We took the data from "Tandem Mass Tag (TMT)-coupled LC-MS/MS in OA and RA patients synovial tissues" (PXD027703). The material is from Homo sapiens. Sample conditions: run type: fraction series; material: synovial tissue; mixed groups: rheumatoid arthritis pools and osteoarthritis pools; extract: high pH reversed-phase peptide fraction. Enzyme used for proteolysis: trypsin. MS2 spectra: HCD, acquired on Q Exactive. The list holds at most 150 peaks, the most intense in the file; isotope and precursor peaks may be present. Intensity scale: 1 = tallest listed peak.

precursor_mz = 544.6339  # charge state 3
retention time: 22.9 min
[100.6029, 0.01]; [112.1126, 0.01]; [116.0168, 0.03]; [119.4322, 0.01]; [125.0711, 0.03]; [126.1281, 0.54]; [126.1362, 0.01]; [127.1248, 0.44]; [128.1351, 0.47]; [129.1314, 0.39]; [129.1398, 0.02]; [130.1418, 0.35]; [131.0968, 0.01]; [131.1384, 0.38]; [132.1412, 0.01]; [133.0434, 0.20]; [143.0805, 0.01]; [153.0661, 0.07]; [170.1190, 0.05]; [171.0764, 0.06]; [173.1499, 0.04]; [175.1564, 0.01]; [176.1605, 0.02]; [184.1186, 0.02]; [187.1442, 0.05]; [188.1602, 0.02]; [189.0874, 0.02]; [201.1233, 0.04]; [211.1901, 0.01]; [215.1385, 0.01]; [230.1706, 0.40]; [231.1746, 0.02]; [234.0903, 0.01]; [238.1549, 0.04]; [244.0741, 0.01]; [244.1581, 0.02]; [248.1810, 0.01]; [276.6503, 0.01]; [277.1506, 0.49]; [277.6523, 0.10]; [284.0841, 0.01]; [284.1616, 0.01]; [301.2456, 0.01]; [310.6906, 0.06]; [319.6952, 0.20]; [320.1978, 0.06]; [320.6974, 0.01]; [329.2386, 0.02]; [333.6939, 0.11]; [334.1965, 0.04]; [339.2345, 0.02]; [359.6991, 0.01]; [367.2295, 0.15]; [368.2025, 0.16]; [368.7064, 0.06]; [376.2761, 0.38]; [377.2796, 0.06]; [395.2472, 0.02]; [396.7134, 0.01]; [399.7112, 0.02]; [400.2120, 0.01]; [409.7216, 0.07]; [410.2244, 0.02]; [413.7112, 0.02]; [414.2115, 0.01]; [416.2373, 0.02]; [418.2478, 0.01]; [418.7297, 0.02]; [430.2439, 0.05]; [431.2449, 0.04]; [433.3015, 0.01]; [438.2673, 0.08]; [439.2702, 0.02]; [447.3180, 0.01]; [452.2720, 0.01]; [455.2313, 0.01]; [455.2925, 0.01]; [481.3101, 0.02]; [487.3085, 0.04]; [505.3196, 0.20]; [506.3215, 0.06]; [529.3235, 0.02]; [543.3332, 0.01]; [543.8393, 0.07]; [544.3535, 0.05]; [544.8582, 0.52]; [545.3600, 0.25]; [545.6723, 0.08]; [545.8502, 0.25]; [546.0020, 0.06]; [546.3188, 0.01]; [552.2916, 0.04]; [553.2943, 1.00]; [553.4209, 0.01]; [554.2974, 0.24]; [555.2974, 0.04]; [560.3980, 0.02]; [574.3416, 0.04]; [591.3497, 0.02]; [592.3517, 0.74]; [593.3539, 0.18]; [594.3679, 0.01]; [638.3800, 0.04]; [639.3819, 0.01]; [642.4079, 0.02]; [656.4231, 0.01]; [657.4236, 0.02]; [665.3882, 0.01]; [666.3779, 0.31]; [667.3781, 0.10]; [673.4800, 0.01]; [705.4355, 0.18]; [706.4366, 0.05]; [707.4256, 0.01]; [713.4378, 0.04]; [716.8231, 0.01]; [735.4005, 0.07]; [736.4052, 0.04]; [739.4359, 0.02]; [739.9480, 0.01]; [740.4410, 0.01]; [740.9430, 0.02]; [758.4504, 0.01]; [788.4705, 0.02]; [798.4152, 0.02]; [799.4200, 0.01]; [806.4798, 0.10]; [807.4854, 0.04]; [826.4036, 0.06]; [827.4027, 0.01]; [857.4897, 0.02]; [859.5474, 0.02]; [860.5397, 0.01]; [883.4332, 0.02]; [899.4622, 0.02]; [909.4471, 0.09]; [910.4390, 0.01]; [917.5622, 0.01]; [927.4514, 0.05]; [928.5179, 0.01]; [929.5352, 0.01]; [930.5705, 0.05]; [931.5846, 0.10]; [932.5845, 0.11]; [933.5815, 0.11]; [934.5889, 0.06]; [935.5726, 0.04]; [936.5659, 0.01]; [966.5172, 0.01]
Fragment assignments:
126.13  reporter ion
126.14  reporter ion
127.12  reporter ion
128.14  reporter ion
129.13  reporter ion
129.14  reporter ion
130.14  reporter ion
131.14  reporter ion
132.14  reporter ion M+1
133.04  imm C(cam)
184.12  b1++
187.14  int(TL-CO)
201.12  int(LS)
215.14  int(TL)
230.17  cleaved tag
231.17  cleaved tag M+1
244.16  y2-H2O++
277.15  b3++
277.65  b3++ M+1
333.69  b4++
334.20  b4++ M+1
339.23  a1
367.23  b1
376.28  y1
377.28  y1 M+1
413.71  b5++
414.21  b5++ M+1
438.27  b2
439.27  b2 M+1
455.23  b6-H2O++
487.31  y2-H2O
505.32  y2
506.32  y2 M+1
553.29  b3
554.30  b3 M+1
555.30  b3 M+2
574.34  y3-H2O
592.35  y3
593.35  y3 M+1
638.38  a4
639.38  a4 M+1
666.38  b4
667.38  b4 M+1
705.44  y4
706.44  y4 M+1
788.47  y5-H2O
798.42  a5
799.42  a5 M+1
806.48  y5
807.49  y5 M+1
826.40  b5
827.40  b5 M+1
899.46  a6
909.45  b6-H2O
927.45  b6
966.52  y6
Possible sequences:
#1 [TMT6plex]-HADIC[Carbamidomethyl]TLSEK[TMT6plex] [firm, 99%]
Matched intensity: 69% | Protein match: Albumin (ALB, P02768) | Taxon: Homo sapiens